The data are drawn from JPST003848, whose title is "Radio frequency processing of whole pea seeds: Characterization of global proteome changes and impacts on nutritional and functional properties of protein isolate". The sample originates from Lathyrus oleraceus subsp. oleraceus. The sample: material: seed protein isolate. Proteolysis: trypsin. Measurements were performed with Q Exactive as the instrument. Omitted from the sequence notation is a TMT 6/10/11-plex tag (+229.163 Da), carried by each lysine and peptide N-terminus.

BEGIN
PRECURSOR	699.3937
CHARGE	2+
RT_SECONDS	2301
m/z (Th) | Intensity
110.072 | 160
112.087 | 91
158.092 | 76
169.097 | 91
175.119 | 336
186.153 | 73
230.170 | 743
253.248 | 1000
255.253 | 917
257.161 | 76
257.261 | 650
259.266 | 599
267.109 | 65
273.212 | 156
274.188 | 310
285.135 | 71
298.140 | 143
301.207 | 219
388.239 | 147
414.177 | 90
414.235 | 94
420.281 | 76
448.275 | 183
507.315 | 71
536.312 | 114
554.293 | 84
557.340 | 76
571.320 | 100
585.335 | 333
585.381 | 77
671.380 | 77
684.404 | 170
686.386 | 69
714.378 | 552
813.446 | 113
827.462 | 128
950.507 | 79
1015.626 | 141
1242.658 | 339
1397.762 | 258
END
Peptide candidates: {"AFHELPAEVR": "99%"}
Monoisotopic mass: 1396.7666 Da
Mass error: +4.5 ppm
Explained intensity: 49%
Protein: Fe2OG dioxygenase domain-containing protein (KIW84_061262, A0A9D4W1Y6)
Location: 115-124
Organism: Pisum sativum
Neutral mass: 1396.773 Da
Peak identities:
110.072 imm. H
112.087 imm. R-NH3
158.092 y1-NH3
175.119 y1
230.170 intact tag
257.161 y2-NH3
273.212 a1
274.188 y2
298.140 int(PAE)
301.207 b1
414.177 int(FHE)
414.235 b5++
420.281 a2
448.275 b2
554.293 y5-NH3
557.340 a3
571.320 y5
585.335 b3
684.404 y6
686.386 a4
714.378 b4
813.446 y7
827.462 b5
950.507 y8